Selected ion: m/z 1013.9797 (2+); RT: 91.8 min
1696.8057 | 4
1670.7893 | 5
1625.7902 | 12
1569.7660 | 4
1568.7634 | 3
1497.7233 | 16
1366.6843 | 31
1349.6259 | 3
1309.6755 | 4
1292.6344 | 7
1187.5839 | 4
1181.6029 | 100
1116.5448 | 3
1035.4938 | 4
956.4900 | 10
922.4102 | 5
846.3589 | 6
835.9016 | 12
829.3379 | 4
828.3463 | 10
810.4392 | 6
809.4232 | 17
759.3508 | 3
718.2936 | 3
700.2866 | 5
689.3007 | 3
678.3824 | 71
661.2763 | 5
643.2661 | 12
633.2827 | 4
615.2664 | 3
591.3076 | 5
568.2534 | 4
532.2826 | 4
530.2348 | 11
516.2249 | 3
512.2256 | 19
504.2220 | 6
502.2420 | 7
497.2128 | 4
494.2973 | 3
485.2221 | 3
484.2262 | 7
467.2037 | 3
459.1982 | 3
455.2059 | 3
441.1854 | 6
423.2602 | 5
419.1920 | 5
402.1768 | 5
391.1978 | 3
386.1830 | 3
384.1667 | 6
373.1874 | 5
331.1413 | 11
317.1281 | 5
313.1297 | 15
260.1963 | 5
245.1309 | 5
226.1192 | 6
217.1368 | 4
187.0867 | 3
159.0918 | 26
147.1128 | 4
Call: GSWAGAMGQPQFMPSAYLK
Match probability: 99%
Other possibilities: none found
Mods: none
Molecular formula: C92H135N23O25S2
Mass error: +0.4 ppm
Share of listed intensity explained: 81%
Bonds covered: 14 of 18
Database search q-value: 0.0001
Residues whose order the peaks leave open: G1-W3, P10-Q11, P14-S15
Peak assignments: 1181.6029 (y10); 678.3824 (y6); 1366.6843 (y12); 159.0918 (W immonium); 512.2256 (b6-H2O); 809.4232 (y7); 1497.7233 (y13); 313.1297 (b3-H2O); 643.2661 (b7-H2O); 1625.7902 (y15); 331.1413 (b3); 530.2348 (b6); 828.3463 (b9-H2O); 956.4900 (y8); 1292.6344 (y11-NH3); 502.2420 (a6); 846.3589 (b9); 441.1854 (b5-H2O); 384.1667 (b4-H2O); 226.1192 (internal QP); 661.2763 (b7); 423.2602 (y3); 700.2866 (b8-H2O); 419.1920 (internal PSAY); 402.1768 (b4); 317.1281 (internal MGQ); 373.1874 (internal PQF); 260.1963 (y2); 591.3076 (y10²⁺); 1696.8057 (y16); 147.1128 (y1); 829.3379 (b9-NH3); 633.2827 (a7); 1569.7660 (y14 iso1); 494.2973 (y4); 1568.7634 (y14); 459.1982 (b5); 386.1830 (internal WAGA); 718.2936 (b8)

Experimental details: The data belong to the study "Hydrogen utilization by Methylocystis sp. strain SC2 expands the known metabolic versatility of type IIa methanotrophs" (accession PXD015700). Sampled organism(s): Methylocystis hydrogenophila. Conditions of this sample: strain: SC2; material: cells. Digestion enzyme: trypsin. Measured on Q Exactive.